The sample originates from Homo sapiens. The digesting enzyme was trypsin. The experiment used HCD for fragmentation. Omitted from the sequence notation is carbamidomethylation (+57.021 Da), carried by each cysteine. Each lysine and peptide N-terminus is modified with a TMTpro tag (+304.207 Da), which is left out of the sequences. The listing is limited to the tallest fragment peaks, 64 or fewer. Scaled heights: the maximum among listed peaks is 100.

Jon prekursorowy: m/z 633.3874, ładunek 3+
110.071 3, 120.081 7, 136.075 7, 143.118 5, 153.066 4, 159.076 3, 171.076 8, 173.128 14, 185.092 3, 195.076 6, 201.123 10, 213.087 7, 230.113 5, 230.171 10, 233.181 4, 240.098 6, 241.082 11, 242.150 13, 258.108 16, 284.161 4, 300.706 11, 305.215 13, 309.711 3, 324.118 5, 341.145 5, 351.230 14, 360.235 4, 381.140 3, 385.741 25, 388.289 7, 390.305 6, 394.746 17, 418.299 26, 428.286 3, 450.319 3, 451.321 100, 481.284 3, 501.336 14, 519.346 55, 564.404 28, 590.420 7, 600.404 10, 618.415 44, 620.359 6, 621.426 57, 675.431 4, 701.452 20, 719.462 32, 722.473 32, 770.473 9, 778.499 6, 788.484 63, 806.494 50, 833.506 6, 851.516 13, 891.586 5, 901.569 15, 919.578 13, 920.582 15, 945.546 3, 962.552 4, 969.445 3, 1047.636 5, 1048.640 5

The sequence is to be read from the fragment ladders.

A neutral mass of 1897.140 Da follows from the precursor at m/z 633.3874 with charge 3+.

y fragments, read from the C-terminus, starting with one water and one proton (19.018):
y1 451.321: +432.303 = K(+304.21)
y2 564.404: +113.083 = L/I
y3 621.426: +57.022 = G
y4 722.473: +101.047 = T
y5 851.516: +129.043 = E
Taking the last y ion from MH+ leaves 1046.63 = a gap, not read here

Start at 1.007 (a proton) and follow the b series from the N-terminus:
b1 418.299: +417.292 = L/I with the terminal +304.21
b2 519.346: +101.047 = T
b3 618.415: +99.069 = V
b4 719.462: +101.047 = T
b5 806.494: +87.032 = S
b6 919.578: +113.084 = L/I
b7 1047.636: +128.058 = Q

Match: LTVTSLQETGLK, calculated mass 1897.138 Da. The mass differences alone cannot distinguish L from I.

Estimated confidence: 99%
Annotated peaks: 159.076 is int. TG, 173.128 is int. TV-CO, 201.123 is int. TV, 230.113 is int. QE-CO, 240.098 is int. QE-H2O, 242.150 is int. LQ, 258.108 is int. QE, 305.215 is tag ion, 390.305 is a1, 418.299 is b1, 451.321 is y1, 481.284 is y6-H2O²⁺, 501.336 is b2-H2O, 519.346 is b2, 564.404 is y2, 590.420 is a3, 600.404 is b3-H2O, 618.415 is b3, 621.426 is y3, 701.452 is b4-H2O, 719.462 is b4, 722.473 is y4, 778.499 is a5, 788.484 is b5-H2O, 806.494 is b5, 833.506 is y5-H2O, 851.516 is y5, 891.586 is a6, 901.569 is b6-H2O, 919.578 is b6, 920.582 is b6 isotope, 962.552 is y6-NH3, 1047.636 is b7, 1048.640 is b7 isotope